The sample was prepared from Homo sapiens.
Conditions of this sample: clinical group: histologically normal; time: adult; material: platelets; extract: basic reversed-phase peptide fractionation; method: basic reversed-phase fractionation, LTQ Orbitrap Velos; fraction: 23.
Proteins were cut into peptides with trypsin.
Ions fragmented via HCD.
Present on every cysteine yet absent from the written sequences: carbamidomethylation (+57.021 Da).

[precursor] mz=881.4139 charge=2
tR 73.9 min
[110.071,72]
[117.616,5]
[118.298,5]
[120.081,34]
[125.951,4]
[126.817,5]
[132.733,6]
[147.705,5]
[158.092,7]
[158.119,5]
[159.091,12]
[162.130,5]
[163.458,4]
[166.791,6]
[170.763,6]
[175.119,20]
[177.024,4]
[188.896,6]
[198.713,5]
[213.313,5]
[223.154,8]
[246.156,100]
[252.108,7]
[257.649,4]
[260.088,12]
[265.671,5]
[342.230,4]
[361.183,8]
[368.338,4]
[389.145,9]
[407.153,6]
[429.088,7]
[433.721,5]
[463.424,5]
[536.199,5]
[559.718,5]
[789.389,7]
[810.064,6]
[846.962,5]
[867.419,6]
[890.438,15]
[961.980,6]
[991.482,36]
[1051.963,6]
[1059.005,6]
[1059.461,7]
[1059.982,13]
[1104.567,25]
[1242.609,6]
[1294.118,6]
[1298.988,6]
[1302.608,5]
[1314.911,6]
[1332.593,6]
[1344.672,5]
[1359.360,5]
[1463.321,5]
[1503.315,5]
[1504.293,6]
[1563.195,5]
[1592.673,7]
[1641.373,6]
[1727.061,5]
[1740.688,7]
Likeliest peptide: (carb)-DTFNHLTTWLEDAR
ID confidence: near certain, 99%
Next best: -
Modified residues: carbamylation on the N-terminus
Theoretical neutral mass: 1760.8118 Da
Matched intensity: 57%
From protein: Ras-related protein Rab-2A (RAB2A, P61019)
Residues: 92-105
Annotation: 246.156 is y2, 110.071 is Imm-H, 991.482 is y8, 120.081 is Imm-F, 1104.567 is y9, 175.119 is y1, 890.438 is y7, 159.091 is Imm-W, 260.088 is b2, 389.145 is b3-H2O, 361.183 is y3, 158.092 is y1-NH3, 252.108 is NH internal, 789.389 is y6, 407.153 is b3